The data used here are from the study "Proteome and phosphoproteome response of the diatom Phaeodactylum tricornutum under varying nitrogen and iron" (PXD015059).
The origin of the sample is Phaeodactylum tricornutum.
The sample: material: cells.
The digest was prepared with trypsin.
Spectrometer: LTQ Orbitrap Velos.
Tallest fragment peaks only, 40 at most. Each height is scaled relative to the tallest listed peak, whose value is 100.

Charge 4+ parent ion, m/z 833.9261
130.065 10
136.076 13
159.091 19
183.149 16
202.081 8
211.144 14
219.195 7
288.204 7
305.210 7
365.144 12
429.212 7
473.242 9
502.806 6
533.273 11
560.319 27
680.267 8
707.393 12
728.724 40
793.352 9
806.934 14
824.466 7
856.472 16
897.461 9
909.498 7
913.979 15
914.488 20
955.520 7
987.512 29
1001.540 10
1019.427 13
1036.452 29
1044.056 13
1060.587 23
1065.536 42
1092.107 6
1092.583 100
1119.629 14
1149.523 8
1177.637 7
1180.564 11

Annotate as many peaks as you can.
288.204 (y2+) | 897.461 (y7+) | 1065.536 (y9+) | 533.273 (y9++) | 1180.564 (y10+) | 806.934 (y11++) | 856.472 (y12++) | 913.979 (y13++) | 987.512 (y14++) | 1044.056 (y15++) | 1092.583 (y16++) | 728.724 (y16+++) | 1177.637 (y18++) | 202.081 (b2+) | 365.144 (b3+) | 680.267 (b5+) | 793.352 (b6+) | 1036.452 (b8+) | 1149.523 (b9+) | 1001.540 (y9-CH4SO+) | 824.466 (y12-CH4SO++) | 955.520 (y14-CH4SO++) | 1060.587 (y16-CH4SO++) | 1019.427 (b8-NH3+) | 183.149 (internal-LP-CO) | 211.144 (internal-LP) | 429.212 (internal-WEL) | 136.076 (imm. Y) | 159.091 (imm. W) | 305.210 (tag ion) | 914.488 (y13++ isotope)

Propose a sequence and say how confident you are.
NSYWELWGLPLFDVK[+304.2054]DPASVM[+15.9949]FELR, firm, 98%

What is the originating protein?
Multifunctional fusion protein (rbcS, A0T0E2), residues 45 to 69.

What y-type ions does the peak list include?
y2, y7, y9, y10, y11, y12, y13, y14, y15, y16 and y18.